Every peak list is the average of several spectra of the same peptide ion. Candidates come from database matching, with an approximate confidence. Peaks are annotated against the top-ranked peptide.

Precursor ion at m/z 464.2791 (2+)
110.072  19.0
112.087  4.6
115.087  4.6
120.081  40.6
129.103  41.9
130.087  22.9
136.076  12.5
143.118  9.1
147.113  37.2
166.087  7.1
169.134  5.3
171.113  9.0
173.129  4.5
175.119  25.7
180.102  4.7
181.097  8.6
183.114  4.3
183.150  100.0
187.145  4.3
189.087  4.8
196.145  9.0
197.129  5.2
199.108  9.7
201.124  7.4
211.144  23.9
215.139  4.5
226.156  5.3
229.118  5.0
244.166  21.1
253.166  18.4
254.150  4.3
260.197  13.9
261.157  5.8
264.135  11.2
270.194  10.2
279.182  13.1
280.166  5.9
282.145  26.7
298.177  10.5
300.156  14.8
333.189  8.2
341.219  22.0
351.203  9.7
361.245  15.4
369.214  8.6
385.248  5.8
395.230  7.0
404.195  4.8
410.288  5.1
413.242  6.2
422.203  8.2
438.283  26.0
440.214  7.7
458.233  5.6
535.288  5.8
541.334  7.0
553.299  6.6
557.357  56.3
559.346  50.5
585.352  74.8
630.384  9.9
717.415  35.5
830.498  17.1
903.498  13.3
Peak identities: y1-H2O+ 129.103, y1-NH3+ 130.087, y1+ 147.113, a2+ 183.150, b2+ 211.144, y2+ 260.197, int PTT-H2O 282.145, b3+ 298.177, int PTT 300.156, a4+ 341.219, b4-H2O+ 351.203, y3+ 361.245, b4+ 369.214, int PTTL 413.242, y5-H2O+ 541.334, y5+ 559.346, y6+ 630.384, y7+ 717.415, y8+ 830.498
Call: PLSAPTTLK
Posterior probability: 99%
PTMs: none; Molecular formula: C42H74N10O13; Protein: Protein-glutamate methylesterase/protein-glutamine glutaminase (cheB, P07330); Protein positions: 140-148; Species: Escherichia coli

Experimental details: Sample from Escherichia coli. Ion dissociation was performed by HCD.